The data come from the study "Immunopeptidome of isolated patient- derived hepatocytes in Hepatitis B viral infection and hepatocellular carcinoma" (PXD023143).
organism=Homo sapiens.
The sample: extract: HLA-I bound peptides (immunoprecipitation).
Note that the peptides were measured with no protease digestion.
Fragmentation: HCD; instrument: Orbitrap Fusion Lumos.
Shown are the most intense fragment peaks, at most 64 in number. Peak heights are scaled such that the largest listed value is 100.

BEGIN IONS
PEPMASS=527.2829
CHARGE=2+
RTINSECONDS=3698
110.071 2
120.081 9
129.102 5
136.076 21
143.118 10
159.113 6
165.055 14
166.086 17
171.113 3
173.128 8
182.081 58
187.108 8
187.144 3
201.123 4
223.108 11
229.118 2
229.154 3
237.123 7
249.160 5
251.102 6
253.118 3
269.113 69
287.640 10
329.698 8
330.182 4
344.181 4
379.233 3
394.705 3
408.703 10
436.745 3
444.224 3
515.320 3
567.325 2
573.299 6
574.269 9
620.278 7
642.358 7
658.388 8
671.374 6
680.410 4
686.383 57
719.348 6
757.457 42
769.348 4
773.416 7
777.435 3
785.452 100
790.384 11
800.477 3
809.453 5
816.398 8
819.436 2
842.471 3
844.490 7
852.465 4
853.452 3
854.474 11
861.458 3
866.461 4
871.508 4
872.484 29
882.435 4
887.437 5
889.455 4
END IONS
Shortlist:
* SLRDTLVSY (99%)
Modifications: none
Chemical formula: C46H76N12O16
Calculated monoisotopic mass: 1052.5502 Da
Matched intensity: 63%
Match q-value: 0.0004
Observed mass: 1052.551 Da
Residues whose order the peaks leave open: S1-L2, R3-T5
Fragment assignments:
* 182.08 = y1
* 269.11 = y2
* 201.12 = b2
* 573.30 = b5
* 686.38 = b6
* 785.45 = b7
* 872.48 = b8
* 436.75 = b8++
* 251.10 = y2-H2O
* 854.47 = b8-H2O
* 173.13 = a2
* 658.39 = a6
* 757.46 = a7
* 844.49 = a8
* 159.11 = internal-VS-CO
* 187.11 = internal-VS
* 136.08 = imm(Y)